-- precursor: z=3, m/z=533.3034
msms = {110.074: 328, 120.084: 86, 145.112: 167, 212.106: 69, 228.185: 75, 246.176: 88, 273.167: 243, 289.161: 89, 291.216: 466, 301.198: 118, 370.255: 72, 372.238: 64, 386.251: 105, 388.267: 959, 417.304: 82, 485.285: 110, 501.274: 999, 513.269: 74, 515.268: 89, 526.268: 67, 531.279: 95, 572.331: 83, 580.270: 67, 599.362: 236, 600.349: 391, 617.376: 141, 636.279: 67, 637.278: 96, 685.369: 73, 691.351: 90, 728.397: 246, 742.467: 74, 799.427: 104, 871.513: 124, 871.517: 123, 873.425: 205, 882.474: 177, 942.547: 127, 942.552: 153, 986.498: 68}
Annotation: 291.216 [y1 +K(itraq4)] | 388.267 [y2 +P] | 599.362 [y4 +PN] | 273.167 [b1 +(itraq4)-Q] | 386.251 [b2 +I] | 501.274 [b3 +D] | 600.349 [b4 +V] | 728.397 [b5 +Q] | 799.427 [b6 +A] | 370.255 [y2-H2O] | 485.285 [y3-NH3] | 882.474 [b7-H2O]
Candidate sequences:
  (itraq4)-QIDVQATVPNPK(itraq4) | 99%
Calculated mass: 1596.9079 Da
Precursor error: -12.2 ppm
Explained intensity: 58%
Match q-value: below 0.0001
From protein: Efflux RND transporter periplasmic adaptor subunit (DN052_00080, A0A2W1K4W2)
Observed mass: 1596.888 Da
Order taken from the database: T7-V8, P9-N10

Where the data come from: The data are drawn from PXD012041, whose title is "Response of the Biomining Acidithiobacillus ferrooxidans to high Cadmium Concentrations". The origin of the sample is Acidithiobacillus ferrooxidans ATCC 53993. Cells washed, sonicated; proteins precipitated, reduced (TCEP), alkylated (MMTS), trypsin-digested, iTRAQ 4-plex labelled (114 control, 115 adapted 100 mM CdSO4, 116 75 mM CdSO4 shock), pooled; nanoLC C18 250 min gradient, TripleTOF 5600 IDA. Sample conditions: strain: ATCC 53993; material: cells; itraq mix: control (114), adapted to 100 mM CdSO4 (115), 60 min shock in 75 mM CdSO4 (116). Enzymatic digestion was performed using trypsin. The peptides were measured on TripleTOF 5600.